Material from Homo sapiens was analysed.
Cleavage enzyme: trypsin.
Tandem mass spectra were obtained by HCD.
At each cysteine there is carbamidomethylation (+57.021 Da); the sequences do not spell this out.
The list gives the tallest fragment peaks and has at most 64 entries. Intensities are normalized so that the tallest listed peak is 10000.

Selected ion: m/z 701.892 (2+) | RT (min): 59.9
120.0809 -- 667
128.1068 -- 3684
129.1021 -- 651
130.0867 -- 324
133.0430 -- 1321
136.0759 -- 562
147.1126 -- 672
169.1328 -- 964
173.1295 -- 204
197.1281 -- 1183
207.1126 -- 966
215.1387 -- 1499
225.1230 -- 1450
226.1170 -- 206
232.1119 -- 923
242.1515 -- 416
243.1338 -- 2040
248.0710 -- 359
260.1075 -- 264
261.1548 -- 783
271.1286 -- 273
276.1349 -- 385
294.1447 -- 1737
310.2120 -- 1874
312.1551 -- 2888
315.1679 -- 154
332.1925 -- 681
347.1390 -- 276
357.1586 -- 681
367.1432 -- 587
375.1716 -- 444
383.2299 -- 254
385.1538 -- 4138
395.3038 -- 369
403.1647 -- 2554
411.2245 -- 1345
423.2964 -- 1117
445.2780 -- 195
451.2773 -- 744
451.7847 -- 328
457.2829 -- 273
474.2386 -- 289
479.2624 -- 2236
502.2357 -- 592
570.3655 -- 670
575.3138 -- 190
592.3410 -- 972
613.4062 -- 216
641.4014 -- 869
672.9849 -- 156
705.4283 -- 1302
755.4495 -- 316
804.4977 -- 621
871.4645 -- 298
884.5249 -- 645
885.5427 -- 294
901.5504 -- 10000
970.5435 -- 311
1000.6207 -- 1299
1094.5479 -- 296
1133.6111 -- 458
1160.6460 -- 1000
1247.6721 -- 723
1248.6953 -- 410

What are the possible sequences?
#1 [Acetyl]-LSCVPVLIFANK [99%]

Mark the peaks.
imm F = 120.08; a1 = 128.11; y1-H2O = 129.10; y1-NH3 = 130.09; imm C(cam) = 133.04; y1 = 147.11; internal VP-CO = 169.13; internal VP = 197.13; a2 = 215.14; b2-H2O = 225.12; internal CV-CO = 232.11; b2 = 243.13; internal SC = 248.07; internal CV = 260.11; y2 = 261.15; internal PVL = 310.21; y3-NH3 = 315.17; y3 = 332.19; internal SCV = 347.14; internal CVP = 357.16; a3 = 375.17; b3-H2O = 385.15; b3 = 403.16; internal PVLI = 423.30; internal LIFA = 445.28; y8++ = 451.28; a4 = 474.24; y4 = 479.26; b4 = 502.24; internal PVLIF = 570.37; y5-NH3 = 575.31; y5 = 592.34; internal PVLIFA = 641.40; y6 = 705.43; y7 = 804.50; y8-NH3 = 884.52; y8 = 901.55; y9 = 1000.62; y10 = 1160.65; y11 = 1247.67

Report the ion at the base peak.
The ion y8 accounts for m/z 901.5504: the last 8 residues (PVLIFANK), charge 1+.

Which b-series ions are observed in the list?
b2, b3 and b4.